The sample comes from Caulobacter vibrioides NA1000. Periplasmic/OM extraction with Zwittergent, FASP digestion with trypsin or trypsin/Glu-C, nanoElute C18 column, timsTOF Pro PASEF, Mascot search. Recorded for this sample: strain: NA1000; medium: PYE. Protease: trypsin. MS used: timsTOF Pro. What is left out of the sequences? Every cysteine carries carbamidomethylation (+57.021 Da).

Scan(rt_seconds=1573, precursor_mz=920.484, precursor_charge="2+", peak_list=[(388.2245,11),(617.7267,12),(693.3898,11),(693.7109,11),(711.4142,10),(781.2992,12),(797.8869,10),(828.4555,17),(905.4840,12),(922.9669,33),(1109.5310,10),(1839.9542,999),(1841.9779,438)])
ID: SVPEAERPSLGVTEGGVR (0.60)
Precursor neutral mass: 1838.953 Da
Peak identities: {"y4": 388.2245, "precursor": 1839.9542}